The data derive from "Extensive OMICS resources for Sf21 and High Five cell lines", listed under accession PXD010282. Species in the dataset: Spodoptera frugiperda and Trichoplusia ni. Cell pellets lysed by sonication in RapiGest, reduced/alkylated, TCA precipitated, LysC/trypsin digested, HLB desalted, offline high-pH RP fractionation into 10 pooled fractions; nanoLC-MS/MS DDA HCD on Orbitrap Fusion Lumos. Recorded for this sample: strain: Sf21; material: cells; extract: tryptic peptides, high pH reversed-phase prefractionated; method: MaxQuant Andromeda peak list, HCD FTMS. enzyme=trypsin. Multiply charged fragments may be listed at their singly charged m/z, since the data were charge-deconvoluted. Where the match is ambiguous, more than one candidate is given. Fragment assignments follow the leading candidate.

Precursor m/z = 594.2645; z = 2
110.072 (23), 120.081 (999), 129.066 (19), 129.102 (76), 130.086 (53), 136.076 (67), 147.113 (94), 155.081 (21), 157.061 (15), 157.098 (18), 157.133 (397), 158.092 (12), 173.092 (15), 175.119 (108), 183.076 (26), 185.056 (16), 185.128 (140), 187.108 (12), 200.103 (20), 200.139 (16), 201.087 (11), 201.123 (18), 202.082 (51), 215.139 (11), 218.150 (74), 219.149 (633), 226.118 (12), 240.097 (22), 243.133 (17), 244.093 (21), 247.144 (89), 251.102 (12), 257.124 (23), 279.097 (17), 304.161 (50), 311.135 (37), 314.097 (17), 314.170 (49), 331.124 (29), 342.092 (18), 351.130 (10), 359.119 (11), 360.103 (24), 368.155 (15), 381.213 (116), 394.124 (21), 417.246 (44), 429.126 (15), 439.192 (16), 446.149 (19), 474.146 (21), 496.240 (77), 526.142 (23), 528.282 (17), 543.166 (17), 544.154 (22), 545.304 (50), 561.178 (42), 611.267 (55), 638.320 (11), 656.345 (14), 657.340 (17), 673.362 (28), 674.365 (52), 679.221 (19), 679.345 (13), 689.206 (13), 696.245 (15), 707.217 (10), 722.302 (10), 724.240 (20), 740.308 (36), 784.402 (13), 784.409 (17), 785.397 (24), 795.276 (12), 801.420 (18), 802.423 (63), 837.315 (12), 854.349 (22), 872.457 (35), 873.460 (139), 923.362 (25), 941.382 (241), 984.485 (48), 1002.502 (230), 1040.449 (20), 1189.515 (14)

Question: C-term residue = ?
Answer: Lysine, written K.

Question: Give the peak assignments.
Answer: y1 147.113 | y2 218.150 | y3 381.213 | y4 496.240 | y5 611.267 | y6 740.308 | y7 854.349 | y8 941.382 | y9 1040.449 | b2 247.144 | y1-H2O 129.102 | y1-NH3 130.086 | y2-H2O 200.139 | y2-NH3 201.123 | y6-H2O 722.302 | a2 219.149 | internal VS 187.108 | internal SN 202.082 | internal NE 244.093 | internal DY-CO 251.102 | internal DY 279.097 | internal SNE 331.124 | internal EDD-H2O 342.092 | internal NED 359.119 | internal EDD 360.103 | internal DDY 394.124 | internal SNED 446.149 | internal NEDD 474.146 | imm. F 120.081 | imm. Y 136.076

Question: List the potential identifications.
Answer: FVSNEDDYAK [confident]

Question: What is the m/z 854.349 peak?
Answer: At m/z 854.349: y7, corresponding to the last 7 residues (NEDDYAK), charge 1+.

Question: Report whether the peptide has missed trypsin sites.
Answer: None.

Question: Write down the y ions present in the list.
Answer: y1, y2, y3, y4, y5, y6, y7, y8 and y9.